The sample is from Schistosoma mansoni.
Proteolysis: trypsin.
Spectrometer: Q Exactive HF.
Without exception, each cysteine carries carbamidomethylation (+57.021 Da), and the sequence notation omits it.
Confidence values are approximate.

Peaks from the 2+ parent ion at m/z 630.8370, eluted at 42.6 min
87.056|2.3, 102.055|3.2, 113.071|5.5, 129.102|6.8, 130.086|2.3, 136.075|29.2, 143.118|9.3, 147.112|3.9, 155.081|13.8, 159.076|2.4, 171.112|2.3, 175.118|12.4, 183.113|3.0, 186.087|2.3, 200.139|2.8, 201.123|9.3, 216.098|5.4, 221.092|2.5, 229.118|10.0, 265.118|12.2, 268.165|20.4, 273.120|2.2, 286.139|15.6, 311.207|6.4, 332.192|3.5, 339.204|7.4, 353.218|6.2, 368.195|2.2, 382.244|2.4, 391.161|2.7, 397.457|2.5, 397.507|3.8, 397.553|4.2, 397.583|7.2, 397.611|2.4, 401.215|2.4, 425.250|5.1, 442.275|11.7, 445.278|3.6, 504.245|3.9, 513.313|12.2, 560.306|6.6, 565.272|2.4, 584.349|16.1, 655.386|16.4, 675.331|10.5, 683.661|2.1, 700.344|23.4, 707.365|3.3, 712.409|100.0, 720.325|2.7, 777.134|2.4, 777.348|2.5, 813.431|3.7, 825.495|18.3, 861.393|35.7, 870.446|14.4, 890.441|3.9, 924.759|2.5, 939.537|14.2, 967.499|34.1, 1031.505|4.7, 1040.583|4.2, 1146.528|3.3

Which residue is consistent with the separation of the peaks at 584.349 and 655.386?
The peaks are 71.037 apart, matching alanine (A) with residue mass 71.037.

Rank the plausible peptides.
YGTNLGAAAPLGR
Reliability: almost certain
Other candidates: n/a

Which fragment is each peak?
712.41	y8
136.08	Imm-Y
268.17	PLG internal
825.50	y9
655.39	y7
584.35	y6
939.54	y10
175.12	y1
513.31	y5
442.28	y4
143.12	LG-CO internal
339.20	APLG internal
353.22	AAPL internal
216.10	TN internal
425.25	y4-NH3
1040.58	y11
221.09	b2
159.08	GT internal
87.06	Imm-N
171.11	LG internal
273.12	GTN internal
Probable co-eluting peptide: YEPGLAPMPER [z=2] - y3 401.22, y6 700.34, y7 813.43, y8 870.45, y9 967.50